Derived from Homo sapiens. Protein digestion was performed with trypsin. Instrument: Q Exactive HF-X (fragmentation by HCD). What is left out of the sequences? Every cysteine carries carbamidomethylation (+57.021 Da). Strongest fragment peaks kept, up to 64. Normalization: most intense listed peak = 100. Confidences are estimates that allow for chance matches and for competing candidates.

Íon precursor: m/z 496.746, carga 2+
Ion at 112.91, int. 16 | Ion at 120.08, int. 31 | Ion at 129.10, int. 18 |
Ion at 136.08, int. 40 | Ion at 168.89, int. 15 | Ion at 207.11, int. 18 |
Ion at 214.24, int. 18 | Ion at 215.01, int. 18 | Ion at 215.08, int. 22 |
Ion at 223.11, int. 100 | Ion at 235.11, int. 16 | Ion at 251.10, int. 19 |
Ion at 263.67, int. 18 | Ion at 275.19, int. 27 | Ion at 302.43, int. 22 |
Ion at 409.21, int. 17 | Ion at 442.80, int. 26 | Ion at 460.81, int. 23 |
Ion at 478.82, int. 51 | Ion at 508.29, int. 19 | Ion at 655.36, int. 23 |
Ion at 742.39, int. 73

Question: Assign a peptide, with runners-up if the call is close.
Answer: SYSFVFSR
Posterior probability: 99%

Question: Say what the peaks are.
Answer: {"imm F": 120.08, "imm Y": 136.08, "internal SF-CO": 207.11, "a2": 223.11, "internal SF": 235.11, "b2": 251.10, "y3": 409.21, "y4": 508.29, "y5": 655.36, "y6": 742.39}

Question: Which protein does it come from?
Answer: Retinol-binding protein 4 (RBP4, P02753), residues 150 to 157.